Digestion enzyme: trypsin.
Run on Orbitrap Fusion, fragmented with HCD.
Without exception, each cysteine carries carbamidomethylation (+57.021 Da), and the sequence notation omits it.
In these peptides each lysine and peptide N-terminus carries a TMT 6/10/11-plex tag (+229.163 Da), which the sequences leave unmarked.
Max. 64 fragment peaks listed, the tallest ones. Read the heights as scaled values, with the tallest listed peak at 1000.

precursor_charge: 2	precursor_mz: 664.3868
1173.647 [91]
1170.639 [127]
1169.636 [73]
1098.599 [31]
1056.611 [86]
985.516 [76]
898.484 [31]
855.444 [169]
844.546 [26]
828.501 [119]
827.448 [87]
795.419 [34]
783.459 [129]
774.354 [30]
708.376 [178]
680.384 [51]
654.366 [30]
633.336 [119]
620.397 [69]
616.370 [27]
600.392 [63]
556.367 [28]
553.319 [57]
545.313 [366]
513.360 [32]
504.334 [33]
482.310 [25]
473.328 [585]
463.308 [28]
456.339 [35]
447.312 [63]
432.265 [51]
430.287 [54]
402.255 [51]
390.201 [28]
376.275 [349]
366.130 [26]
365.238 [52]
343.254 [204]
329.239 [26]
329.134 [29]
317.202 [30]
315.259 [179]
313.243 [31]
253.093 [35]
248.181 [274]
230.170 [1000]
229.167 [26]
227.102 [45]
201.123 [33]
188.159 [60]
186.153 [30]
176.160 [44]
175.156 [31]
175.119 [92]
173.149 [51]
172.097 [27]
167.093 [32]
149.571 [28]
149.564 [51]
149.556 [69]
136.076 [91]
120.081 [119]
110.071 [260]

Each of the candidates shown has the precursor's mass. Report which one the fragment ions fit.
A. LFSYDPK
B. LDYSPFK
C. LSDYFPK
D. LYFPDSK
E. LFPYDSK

LSDYFPK (C).

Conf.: 0.99
Explained peaks:
Imm-F	120.081
Imm-Y	136.076
intact tag	230.170
a1+	315.259
b1+	343.254
internal SDY	366.130
y1+	376.275
b2+	430.287
y2+	473.328
b3+	545.313
y3+	620.397
a4+	680.384
b4+	708.376
y4+	783.459
a5+	827.448
b5+	855.444
y5+	898.484
y6+	985.516